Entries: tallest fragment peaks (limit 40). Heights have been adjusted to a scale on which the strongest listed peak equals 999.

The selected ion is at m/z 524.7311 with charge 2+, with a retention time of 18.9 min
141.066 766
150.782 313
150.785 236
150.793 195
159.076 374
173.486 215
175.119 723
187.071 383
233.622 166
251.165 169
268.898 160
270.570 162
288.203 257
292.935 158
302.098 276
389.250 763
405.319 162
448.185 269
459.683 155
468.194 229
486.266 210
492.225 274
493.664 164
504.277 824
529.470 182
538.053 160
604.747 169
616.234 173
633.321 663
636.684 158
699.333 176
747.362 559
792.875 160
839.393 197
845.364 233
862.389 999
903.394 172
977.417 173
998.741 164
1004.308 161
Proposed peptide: ADDNEDTIR
Confidence: near certain, 99%
Modifications: none
Elemental formula: C40H65N13O20
Calculated mass: 1047.4469 Da
Precursor mass error: +0.7 ppm
Share of listed intensity explained: 53%
Taxon: Chlamydomonas reinhardtii
Measured neutral mass: 1047.448 Da
Residues whose order the peaks leave open: none
Annotated peaks:
141.066 766 n/a
150.782 313 n/a
150.785 236 n/a
150.793 195 n/a
159.076 374 a2
173.486 215 n/a
175.119 723 y1
187.071 383 b2
233.622 166 n/a
251.165 169 n/a
268.898 160 n/a
270.570 162 n/a
288.203 257 y2
292.935 158 n/a
302.098 276 b3
389.250 763 y3
405.319 162 n/a
448.185 269 n/a
459.683 155 n/a
468.194 229 n/a
486.266 210 y4-H2O
492.225 274 n/a
493.664 164 n/a
504.277 824 y4
529.470 182 n/a
538.053 160 n/a
604.747 169 n/a
616.234 173 n/a
633.321 663 y5
636.684 158 n/a
699.333 176 n/a
747.362 559 y6
792.875 160 n/a
839.393 197 n/a
845.364 233 y7-NH3
862.389 999 y7
903.394 172 n/a
977.417 173 y8
998.741 164 n/a
1004.308 161 n/a

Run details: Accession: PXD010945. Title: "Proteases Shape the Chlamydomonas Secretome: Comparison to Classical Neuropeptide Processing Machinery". Species: Chlamydomonas reinhardtii. Enzyme used for proteolysis: trypsin. Measurements were performed with Orbitrap Fusion as the instrument.